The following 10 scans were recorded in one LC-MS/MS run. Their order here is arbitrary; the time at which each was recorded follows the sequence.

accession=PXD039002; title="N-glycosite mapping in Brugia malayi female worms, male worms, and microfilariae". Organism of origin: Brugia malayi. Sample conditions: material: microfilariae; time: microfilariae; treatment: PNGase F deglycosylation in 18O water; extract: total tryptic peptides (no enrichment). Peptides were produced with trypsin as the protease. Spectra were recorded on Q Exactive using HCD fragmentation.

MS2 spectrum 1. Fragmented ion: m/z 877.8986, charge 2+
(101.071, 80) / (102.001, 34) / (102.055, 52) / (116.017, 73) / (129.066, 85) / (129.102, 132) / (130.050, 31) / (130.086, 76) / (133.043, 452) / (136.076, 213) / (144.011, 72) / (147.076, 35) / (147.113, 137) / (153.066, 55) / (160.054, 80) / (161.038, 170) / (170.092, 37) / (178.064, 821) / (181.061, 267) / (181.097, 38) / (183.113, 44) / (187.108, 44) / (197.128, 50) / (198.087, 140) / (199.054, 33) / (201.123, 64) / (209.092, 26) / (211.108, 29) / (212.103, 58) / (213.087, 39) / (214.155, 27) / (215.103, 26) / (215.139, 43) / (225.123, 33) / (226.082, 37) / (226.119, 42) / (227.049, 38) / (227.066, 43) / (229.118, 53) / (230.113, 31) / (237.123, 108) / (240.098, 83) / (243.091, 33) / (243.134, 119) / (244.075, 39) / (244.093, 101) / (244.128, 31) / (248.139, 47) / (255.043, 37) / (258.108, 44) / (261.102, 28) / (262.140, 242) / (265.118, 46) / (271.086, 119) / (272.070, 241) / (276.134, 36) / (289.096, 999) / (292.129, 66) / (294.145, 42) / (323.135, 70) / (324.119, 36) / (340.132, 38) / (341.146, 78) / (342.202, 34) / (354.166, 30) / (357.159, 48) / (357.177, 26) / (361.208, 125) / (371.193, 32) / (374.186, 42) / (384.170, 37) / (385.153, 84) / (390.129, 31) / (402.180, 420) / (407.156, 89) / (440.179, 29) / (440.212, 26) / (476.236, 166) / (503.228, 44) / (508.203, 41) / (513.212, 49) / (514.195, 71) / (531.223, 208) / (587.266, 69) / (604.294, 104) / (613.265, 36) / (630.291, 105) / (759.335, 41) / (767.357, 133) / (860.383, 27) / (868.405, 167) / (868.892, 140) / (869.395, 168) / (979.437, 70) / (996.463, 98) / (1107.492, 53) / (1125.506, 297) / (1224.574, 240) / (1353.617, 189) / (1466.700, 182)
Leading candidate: C(cam)QLEVEQTYQDVDK (confident)
Fragment assignments: 289.10 b2, 133.04 a1, 402.18 b3, 1125.51 y9, 262.14 y2, 272.07 b2-17, 1224.57 y10, 136.08 imm. Y, 531.22 b4, 1353.62 y11, 1466.70 y12, 869.40 parent-18^2 13C, 868.41 y7, 476.24 y4, 868.89 parent-18^2, 147.11 y1, 767.36 y6, 129.10 y1-18, 361.21 y3, 271.09 b2-18, 243.13 int LE, 237.12 int TY-28, 630.29 b5, 604.29 y5, 244.09 int QD, 996.46 y8, 407.16 int YQD, 385.15 b3-17, 240.10 int EQ-18, 101.07 imm. Q, 130.09 y1-17, 514.20 b4-17, 979.44 y8-17, 587.27 y5-17, 292.13 int YQ, 201.12 int EV-28, 212.10 int QT-18, 1107.49 y9-18, 229.12 int EV, 102.06 imm. E, 513.21 b4-18, 265.12 int TY, 503.23 a4, 258.11 int EQ, 187.11 int DV-28, 215.14 int LE-28, 374.19 a3, 759.34 b6, 508.20 int TYQD, 384.17 b3-18, 613.27 b5-17, 342.20 int LEV, 225.12 int LE-18, 371.19 int QLE, 244.13 y2-18, 230.11 int QT, 211.11 int EV-18, 261.10 a2, 357.18 int VEQ, 215.10 int DV
tR = 58.5 min

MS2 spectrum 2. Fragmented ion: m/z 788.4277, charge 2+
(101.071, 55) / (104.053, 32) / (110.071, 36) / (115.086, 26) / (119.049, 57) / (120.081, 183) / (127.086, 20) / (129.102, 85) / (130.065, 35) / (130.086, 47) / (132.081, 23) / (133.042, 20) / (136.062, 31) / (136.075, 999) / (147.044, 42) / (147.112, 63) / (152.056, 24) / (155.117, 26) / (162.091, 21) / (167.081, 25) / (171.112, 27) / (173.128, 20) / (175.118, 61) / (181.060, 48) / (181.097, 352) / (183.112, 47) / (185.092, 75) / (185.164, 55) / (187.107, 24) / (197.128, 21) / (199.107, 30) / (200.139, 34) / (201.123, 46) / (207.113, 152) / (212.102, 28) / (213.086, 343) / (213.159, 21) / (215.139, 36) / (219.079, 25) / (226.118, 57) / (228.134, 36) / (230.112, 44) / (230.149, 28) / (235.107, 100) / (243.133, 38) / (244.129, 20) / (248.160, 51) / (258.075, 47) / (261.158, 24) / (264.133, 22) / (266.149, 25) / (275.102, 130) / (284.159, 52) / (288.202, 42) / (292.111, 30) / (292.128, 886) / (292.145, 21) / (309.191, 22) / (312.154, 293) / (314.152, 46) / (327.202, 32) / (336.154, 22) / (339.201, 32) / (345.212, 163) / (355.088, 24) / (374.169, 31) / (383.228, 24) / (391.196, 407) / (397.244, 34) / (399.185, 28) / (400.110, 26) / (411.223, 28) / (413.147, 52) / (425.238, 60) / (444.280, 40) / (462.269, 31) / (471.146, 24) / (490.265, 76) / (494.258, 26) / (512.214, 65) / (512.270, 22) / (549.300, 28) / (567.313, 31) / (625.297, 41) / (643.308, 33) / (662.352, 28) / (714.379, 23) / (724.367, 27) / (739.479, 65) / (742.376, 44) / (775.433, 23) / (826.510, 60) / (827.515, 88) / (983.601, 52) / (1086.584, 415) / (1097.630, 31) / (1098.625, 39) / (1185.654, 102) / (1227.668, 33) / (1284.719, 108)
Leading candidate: YQVVPDVISMVPTK (confident)
Fragment assignments: 136.08 imm. Y, 292.13 b2, 1086.58 y10, 391.20 b3, 181.10 int PT-18, 213.09 int PD, 312.15 int VPD, 345.21 y3, 275.10 b2-17, 1284.72 y12, 1185.65 y11, 129.10 y1-18, 490.27 b4, 185.09 int PD-28, 147.11 y1, 425.24 int PDVI, 101.07 imm. Q, 185.16 int VI-28, 248.16 y2, 130.09 y1-17, 183.11 int IS-18, 201.12 int IS, 444.28 y4, 228.13 int QV, 200.14 int QV-28, 643.31 int PDVISM, 327.20 y3-18, 104.05 imm. M, 462.27 a4, 374.17 b3-17, 199.11 int PT, 662.35 y6, 411.22 int VVPD, 230.15 y2-18, 171.11 int PT-28, 219.08 int SM, 775.43 y7, 264.13 a2, 512.27 int PDVIS, 197.13 int VP, 213.16 int VI, 173.13 int IS-28
tR = 97.4 min

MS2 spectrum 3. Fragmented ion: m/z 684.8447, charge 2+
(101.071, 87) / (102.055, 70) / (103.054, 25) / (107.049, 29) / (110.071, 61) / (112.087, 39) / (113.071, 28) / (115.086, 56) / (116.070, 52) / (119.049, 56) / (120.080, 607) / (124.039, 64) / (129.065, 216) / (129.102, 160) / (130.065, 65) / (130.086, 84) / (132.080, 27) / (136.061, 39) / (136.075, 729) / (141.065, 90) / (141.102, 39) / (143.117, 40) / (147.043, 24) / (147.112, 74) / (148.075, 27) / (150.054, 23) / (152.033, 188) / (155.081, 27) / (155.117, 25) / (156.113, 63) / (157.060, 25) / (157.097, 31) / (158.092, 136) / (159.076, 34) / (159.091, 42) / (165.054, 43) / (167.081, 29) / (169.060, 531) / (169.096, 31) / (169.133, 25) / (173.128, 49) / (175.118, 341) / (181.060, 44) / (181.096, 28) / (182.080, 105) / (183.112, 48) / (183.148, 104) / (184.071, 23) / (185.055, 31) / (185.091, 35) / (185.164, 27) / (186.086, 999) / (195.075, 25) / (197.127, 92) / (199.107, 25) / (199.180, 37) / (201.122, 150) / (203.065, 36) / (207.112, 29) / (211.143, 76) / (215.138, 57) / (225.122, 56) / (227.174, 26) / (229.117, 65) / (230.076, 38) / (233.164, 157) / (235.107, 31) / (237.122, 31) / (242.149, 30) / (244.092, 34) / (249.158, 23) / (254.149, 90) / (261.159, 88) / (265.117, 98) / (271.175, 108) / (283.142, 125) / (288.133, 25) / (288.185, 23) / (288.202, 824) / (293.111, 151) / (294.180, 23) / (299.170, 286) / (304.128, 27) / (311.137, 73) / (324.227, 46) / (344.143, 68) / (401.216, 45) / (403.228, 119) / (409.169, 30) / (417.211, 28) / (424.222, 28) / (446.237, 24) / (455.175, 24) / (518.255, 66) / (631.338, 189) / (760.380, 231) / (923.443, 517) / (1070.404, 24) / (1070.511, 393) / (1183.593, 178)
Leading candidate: GQLFYELDDLR (confident)
Fragment assignments: 186.09 b2, 288.20 y2, 136.08 imm. Y, 120.08 imm. F, 169.06 b2-17, 923.44 y7, 1070.51 y8, 175.12 y1, 299.17 b3, 760.38 y6, 631.34 y5, 1183.59 y9, 233.16 int LF-28, 293.11 int YE, 201.12 int LD-28, 158.09 a2, 283.14 int FY-28, 403.23 y3, 271.18 a3, 265.12 int YE-28, 261.16 int LF, 101.07 imm. Q, 311.14 int FY, 102.06 imm. E, 344.14 int LDD, 518.26 y4, 229.12 int LD, 112.09 imm. R-17, 242.15 int QL, 424.22 int LFY, 446.24 b4
tR = 91.5 min

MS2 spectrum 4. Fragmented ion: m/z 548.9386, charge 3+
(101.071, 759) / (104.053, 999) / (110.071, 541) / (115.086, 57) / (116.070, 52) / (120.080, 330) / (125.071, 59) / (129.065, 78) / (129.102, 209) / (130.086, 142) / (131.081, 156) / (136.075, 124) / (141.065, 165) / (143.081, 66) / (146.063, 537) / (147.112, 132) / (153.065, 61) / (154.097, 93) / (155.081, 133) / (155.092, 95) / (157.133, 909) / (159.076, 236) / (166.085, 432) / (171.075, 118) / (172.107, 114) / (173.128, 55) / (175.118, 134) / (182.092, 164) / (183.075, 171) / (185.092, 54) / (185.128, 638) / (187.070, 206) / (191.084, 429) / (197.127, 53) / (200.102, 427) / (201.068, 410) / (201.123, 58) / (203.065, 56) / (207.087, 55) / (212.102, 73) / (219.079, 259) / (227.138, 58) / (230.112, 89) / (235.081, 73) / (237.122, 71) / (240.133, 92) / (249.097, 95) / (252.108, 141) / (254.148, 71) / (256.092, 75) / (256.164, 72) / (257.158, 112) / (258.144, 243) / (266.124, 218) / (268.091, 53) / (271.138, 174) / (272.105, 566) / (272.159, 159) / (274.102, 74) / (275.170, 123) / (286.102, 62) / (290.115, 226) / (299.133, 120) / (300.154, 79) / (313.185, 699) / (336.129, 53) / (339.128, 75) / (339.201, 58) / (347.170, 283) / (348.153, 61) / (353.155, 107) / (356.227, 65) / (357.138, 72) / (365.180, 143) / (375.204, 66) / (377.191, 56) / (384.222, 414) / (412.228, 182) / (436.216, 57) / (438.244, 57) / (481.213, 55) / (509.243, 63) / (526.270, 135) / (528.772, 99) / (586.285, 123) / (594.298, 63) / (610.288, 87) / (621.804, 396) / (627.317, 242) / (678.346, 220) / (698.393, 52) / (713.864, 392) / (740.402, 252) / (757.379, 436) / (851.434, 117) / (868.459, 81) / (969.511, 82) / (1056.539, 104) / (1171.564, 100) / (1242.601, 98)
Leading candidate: MSAIADSTQLTNHQK (confident)
Fragment assignments: 104.05 imm. M, 101.07 imm. Q, 272.11 b3-18, 110.07 imm. H, 757.38 y14^2, 191.08 a2, 201.07 b2-18, 621.80 y11^2, 713.86 y13^2, 219.08 b2, 740.40 y6, 258.14 y2-17, 627.32 y5, 290.12 b3, 678.35 y12^2, 129.10 y1-18, 412.23 y3, 272.16 int SAI, 130.09 y1-17, 526.27 y4, 147.11 y1, 275.17 y2, 586.29 y10^2, 851.43 y7-17, 257.16 y2-18, 353.16 int TNH, 1056.54 y9, 1171.56 y10, 528.77 y9^2, 1242.60 y11, 610.29 y5-17, 969.51 y8, 868.46 y7, 300.15 int IAD, 256.09 int ADS-18, 274.10 int ADS, 256.16 int AIA, 254.15 int SAI-18, 509.24 y4-17, 481.21 int TNHQ
tR = 42.2 min

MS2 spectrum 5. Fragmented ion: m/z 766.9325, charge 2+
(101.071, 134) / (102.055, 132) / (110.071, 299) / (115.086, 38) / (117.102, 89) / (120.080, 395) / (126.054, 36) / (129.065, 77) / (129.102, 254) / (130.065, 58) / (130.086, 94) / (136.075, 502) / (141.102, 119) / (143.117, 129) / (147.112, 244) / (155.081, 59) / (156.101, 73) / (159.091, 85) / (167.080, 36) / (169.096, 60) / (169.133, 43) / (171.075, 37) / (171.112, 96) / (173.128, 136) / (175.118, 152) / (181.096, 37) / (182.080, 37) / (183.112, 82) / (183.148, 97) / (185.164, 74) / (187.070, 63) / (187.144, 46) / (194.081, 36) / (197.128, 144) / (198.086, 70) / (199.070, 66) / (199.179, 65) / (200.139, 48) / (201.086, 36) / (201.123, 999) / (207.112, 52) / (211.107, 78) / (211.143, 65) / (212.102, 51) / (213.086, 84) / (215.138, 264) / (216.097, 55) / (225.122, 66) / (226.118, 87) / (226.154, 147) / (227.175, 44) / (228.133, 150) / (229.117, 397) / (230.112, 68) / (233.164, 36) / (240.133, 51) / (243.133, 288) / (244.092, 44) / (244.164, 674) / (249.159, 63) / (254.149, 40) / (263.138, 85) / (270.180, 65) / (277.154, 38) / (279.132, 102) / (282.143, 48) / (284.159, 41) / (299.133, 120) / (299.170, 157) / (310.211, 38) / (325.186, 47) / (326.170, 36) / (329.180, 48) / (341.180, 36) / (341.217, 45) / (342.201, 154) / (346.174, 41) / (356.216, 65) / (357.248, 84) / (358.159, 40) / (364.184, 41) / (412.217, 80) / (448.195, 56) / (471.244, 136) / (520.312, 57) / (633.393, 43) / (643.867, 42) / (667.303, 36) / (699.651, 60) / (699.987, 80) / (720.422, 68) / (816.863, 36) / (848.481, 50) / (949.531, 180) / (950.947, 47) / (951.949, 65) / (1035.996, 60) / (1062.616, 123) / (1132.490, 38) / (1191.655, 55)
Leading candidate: DILELTQSIYIPK (confident)
Fragment assignments: 201.12 a2, 244.16 y2, 136.08 imm. Y, 229.12 b2, 129.10 y1-18, 147.11 y1, 949.53 y8, 342.20 b3, 226.15 y2-18, 471.24 b4, 101.07 imm. Q, 102.06 imm. E, 1062.62 y9, 130.09 y1-17, 357.25 y3, 211.11 b2-18, 720.42 y6, 356.22 int ILE, 520.31 y4, 1191.66 y10, 848.48 y7, 329.18 int QSI, 633.39 y5, 643.87 y11-18^2, 364.18 int SIY, 346.17 int SIY-18
tR = 116.8 min

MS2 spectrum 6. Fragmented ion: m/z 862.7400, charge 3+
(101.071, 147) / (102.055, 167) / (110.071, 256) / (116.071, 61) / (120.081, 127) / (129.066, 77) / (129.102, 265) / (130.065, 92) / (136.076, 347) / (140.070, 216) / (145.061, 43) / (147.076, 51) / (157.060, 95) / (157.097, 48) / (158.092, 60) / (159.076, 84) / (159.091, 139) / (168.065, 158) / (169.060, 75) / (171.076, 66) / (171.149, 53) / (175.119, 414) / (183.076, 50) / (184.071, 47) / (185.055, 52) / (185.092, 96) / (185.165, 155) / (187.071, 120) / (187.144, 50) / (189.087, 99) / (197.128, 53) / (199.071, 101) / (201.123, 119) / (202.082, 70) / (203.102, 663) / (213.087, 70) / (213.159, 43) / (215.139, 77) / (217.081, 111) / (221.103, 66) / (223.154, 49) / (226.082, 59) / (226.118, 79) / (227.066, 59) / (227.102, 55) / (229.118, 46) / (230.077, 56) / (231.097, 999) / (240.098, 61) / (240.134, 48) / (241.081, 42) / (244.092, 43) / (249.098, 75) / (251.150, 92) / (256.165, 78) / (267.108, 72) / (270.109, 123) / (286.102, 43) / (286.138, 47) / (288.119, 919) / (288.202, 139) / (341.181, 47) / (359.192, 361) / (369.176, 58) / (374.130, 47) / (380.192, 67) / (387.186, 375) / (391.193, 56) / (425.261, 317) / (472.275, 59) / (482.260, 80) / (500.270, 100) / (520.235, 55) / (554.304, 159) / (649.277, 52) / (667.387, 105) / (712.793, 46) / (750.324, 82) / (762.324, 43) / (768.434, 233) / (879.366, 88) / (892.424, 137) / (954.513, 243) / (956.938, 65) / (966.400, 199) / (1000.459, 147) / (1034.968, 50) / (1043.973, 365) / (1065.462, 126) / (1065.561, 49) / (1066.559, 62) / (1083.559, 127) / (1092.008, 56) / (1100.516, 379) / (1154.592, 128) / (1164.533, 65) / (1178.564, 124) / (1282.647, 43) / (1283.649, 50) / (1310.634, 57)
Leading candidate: TEGVISSEGSNDQQAEWTLEHLR (confident)
Fragment assignments: 231.10 b2, 288.12 b3, 203.10 a2, 175.12 y1, 1100.52 y19^2, 387.19 b4, 1043.97 y18^2, 359.19 a4, 425.26 y3, 129.10 int GV-28, 110.07 imm. H, 954.51 y7, 768.43 y6, 102.06 imm. E, 554.30 y4, 185.17 int VI-28, 101.07 imm. Q, 1000.46 y17^2, 159.09 imm. W, 288.20 y2, 892.42 y15^2, 1154.59 y9, 1083.56 y8, 1178.56 y21^2, 270.11 b3-18, 187.07 int EG, 201.12 int IS, 217.08 int SE, 667.39 y5, 199.07 int SE-18, 500.27 b5, 189.09 int SE-28, 251.15 int HL, 159.08 int EG-28, 482.26 b5-18, 215.14 int TL, 169.06 int EG-18, 249.10 int EH-18, 267.11 int EH, 202.08 int SN, 213.09 b2-18, 380.19 int LEH, 956.94 y16^2, 158.09 y1-17, 472.28 a5, 369.18 b4-18, 230.08 int ND, 1092.01 y19-17^2, 197.13 int TL-18, 187.14 int TL-28, 1283.65 y10 13C, 1034.97 y18-18^2, 223.15 int HL-28, 157.10 int GV, 286.14 int EGV, 184.07 int SN-18, 374.13 int GSND, 244.09 int DQ, 213.16 int VI, 1282.65 y10, 145.06 int GS
tR = 77.9 min

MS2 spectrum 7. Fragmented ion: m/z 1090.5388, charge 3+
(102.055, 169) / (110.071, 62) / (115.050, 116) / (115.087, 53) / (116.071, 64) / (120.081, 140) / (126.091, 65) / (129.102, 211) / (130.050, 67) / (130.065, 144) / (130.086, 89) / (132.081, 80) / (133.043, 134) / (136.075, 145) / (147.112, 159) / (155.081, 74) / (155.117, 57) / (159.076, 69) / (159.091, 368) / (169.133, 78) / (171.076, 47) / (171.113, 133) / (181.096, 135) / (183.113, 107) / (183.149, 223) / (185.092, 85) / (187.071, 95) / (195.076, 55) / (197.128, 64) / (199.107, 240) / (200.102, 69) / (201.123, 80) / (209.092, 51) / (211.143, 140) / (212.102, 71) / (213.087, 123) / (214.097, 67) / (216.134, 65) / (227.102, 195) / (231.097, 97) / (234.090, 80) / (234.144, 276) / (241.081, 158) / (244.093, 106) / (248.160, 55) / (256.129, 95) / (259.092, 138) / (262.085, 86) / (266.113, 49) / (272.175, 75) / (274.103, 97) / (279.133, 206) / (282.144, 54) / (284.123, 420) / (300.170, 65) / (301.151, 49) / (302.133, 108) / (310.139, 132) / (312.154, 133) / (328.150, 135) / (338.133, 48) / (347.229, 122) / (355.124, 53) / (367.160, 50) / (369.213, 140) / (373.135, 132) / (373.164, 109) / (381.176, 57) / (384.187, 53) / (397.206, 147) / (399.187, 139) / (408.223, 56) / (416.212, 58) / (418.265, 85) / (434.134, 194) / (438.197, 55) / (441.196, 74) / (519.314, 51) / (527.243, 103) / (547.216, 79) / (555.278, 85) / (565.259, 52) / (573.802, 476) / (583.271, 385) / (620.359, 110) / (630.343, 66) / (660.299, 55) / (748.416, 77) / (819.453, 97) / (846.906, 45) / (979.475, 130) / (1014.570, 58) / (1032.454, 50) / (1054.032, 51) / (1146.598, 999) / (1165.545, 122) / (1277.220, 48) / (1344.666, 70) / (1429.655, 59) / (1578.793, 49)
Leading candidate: GGEEPLPEGIWWLLC(cam)TGDIPTEAQTTAISK (confident)
Fragment assignments: 1146.60 y11, 573.80 y11^2, 284.12 int PEG, 583.27 b6, 159.09 imm. W, 234.14 y2, 129.10 y1-18, 434.13 int C(cam)TGD, 102.06 imm. E, 147.11 y1, 397.21 int LPEG, 399.19 int PTEA, 328.15 int PTE, 133.04 imm. C(cam), 373.14 b4, 310.14 int PTE-18, 979.48 b10, 1165.55 b11, 347.23 y3, 115.05 b2, 620.36 y6, 302.13 int TEA, 244.09 b3, 527.24 int PTEAQ, 274.10 int TGD, 819.45 y8, 130.09 y1-17, 418.27 y4, 555.28 a6, 201.12 y4-17^2, 748.42 y7, 630.34 y12^2, 216.13 y2-18, 355.12 b4-18, 565.26 b6-18, 519.31 y5, 266.11 int PEG-18, 301.15 int AQT, 846.91 y16^2
tR = 153.5 min

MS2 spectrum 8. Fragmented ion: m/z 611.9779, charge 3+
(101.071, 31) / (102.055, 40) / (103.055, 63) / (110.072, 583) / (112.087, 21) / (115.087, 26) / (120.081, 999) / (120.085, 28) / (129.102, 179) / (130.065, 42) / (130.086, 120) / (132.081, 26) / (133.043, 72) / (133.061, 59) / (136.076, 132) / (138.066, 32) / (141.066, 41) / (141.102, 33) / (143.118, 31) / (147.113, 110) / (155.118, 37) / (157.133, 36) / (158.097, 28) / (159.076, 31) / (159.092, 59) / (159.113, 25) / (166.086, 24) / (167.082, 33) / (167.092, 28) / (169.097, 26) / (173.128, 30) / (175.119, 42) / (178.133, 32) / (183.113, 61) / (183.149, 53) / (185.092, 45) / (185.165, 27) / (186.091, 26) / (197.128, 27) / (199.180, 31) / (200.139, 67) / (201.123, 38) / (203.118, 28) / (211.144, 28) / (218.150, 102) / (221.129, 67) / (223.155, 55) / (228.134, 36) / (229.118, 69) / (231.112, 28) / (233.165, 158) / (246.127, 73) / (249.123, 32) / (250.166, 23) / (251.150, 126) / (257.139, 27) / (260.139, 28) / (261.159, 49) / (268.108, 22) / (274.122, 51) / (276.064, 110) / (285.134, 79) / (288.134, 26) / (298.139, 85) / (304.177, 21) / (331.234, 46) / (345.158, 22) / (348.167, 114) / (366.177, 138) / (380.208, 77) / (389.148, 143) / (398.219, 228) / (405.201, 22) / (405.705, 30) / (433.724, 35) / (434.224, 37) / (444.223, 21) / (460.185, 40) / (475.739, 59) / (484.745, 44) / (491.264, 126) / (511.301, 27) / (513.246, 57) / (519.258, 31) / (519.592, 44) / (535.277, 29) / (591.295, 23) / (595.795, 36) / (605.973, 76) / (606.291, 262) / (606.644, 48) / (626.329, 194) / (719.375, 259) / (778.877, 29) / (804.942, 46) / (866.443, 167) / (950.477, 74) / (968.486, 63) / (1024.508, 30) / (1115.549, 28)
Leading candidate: LFHLDPSGTFIDC(cam)LAK (confident)
Fragment assignments: 120.08 imm. F, 110.07 imm. H, 606.29 y5, 719.38 y6, 398.22 b3, 626.33 b5, 129.10 y1-18, 866.44 y7, 233.17 a2, 389.15 int IDC(cam), 366.18 int HLD, 491.26 y4, 251.15 int HL, 130.09 y1-17, 276.06 int DC(cam), 147.11 y1, 218.15 y2, 285.13 int FH, 380.21 b3-18, 605.97 parent-18^3, 950.48 b9-18, 246.13 int C(cam)L-28, 133.04 imm. C(cam), 229.12 int LD, 200.14 y2-18, 221.13 int TF-28, 968.49 b9, 475.74 b9-18^2, 513.25 int FHLD, 223.16 int HL-28, 274.12 int C(cam)L, 261.16 b2, 331.23 y3, 185.09 int PS, 484.75 b9^2, 141.07 int GT-18, 460.19 int DC(cam)LA, 201.12 y2-17, 434.22 b8^2, 595.80 y11-18^2, 433.72 y7^2, 167.08 int PS-18, 249.12 int TF, 159.08 int GT, 1024.51 y9, 778.88 y14-17^2, 231.11 int TF-18, 1115.55 b10, 511.30 b4, 257.14 int FH-28, 345.16 int C(cam)LA
tR = 131.9 min

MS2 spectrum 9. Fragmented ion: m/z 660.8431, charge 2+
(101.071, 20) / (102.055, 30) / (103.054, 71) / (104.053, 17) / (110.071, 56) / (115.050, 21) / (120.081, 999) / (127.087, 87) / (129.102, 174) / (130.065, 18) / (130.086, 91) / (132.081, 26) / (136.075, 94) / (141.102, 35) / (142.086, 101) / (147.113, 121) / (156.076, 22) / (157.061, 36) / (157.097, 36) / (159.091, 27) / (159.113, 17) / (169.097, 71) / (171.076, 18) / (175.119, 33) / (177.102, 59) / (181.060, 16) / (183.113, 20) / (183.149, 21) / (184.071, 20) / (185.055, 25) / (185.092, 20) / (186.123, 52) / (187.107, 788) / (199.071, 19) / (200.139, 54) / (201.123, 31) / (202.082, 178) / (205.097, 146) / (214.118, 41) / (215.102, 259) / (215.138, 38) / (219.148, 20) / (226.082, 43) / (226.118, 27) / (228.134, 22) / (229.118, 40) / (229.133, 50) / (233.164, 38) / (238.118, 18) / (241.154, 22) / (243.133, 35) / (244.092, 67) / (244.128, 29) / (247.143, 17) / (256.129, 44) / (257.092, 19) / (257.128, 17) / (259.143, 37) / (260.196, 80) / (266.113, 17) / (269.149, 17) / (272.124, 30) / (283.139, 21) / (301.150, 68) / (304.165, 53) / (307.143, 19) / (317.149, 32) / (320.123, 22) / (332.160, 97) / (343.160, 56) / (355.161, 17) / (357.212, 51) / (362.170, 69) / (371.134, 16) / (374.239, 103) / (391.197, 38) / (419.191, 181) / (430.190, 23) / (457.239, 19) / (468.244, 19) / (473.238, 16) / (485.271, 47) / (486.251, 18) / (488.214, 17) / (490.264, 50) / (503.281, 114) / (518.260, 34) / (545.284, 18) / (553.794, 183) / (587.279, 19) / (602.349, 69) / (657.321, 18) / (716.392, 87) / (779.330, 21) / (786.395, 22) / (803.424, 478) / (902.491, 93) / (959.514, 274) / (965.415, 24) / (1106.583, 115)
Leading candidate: DVFGVSNVENLK (confident)
Fragment assignments: 120.08 imm. F, 187.11 a2, 803.42 y7, 959.51 y9, 215.10 b2, 553.79 y10^2, 419.19 b4, 202.08 int SN, 129.10 y1-18, 205.10 int FG, 147.11 y1, 1106.58 y10, 503.28 y4, 374.24 y3, 902.49 y8, 130.09 y1-17, 716.39 y6, 260.20 y2, 602.35 y5, 362.17 b3, 301.15 int VSN, 244.09 int EN, 177.10 int FG-28, 343.16 int NVE, 200.14 int NL-28, 304.17 int VFG, 186.12 int NV-28, 357.21 y3-17, 490.26 a5, 485.27 y4-18, 226.08 int EN-18, 214.12 int NV, 229.12 int VE, 391.20 a4, 157.10 int GV, 518.26 b5, 201.12 int VE-28, 102.06 imm. E, 244.13 int GVS, 226.12 int GVS-18, 430.19 int SNVE, 786.40 y7-17, 228.13 int NL, 283.14 int VSN-18, 184.07 int SN-18, 219.15 int VF-28, 587.28 b6-18, 545.28 y10-17^2, 486.25 y4-17, 247.14 int VF
tR = 78.0 min

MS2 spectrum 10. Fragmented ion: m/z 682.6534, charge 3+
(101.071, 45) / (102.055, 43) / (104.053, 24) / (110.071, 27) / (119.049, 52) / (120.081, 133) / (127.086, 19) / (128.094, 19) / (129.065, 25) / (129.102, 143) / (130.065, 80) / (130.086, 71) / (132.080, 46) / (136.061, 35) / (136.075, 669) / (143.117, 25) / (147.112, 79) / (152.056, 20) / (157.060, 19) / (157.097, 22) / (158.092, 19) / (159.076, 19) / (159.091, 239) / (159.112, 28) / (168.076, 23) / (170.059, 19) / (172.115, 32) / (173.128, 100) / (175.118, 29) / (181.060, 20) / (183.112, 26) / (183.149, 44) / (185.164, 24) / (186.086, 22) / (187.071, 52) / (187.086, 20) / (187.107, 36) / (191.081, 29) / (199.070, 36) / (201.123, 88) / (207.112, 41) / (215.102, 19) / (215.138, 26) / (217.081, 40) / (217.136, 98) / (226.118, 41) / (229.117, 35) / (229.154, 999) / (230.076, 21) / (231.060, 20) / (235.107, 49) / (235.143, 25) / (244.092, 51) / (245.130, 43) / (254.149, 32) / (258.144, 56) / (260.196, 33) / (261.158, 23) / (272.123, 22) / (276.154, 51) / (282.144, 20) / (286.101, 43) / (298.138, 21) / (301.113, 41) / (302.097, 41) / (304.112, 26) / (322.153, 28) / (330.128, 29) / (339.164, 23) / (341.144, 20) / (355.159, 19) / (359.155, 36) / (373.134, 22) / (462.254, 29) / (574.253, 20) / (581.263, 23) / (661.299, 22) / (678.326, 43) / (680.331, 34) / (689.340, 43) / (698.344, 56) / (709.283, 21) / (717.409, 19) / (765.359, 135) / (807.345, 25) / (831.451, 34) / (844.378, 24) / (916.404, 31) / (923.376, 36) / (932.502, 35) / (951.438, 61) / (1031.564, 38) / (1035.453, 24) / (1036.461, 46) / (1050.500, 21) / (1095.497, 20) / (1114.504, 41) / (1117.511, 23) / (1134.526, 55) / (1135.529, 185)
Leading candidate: QGIGENVYAYWSSESVEK (confident)
Fragment assignments: 136.08 imm. Y, 159.09 imm. W, 129.10 y1-18, 765.36 y7, 147.11 y1, 130.09 y1-17, 951.44 y8, 258.14 y2-18, 698.34 b7, 276.15 y2, 101.07 a1, 678.33 y6, 102.06 imm. E, 286.10 int SSE-18, 301.11 int GEN, 1114.50 y9, 680.33 b7-18, 462.25 y4, 304.11 int SSE, 844.38 b8-17, 339.16 b4-17, 168.08 b2-18, 581.26 b6-18, 661.30 y6-17, 186.09 b2, 1095.50 b10, 282.14 b3-17, 158.09 a2
tR = 98.7 min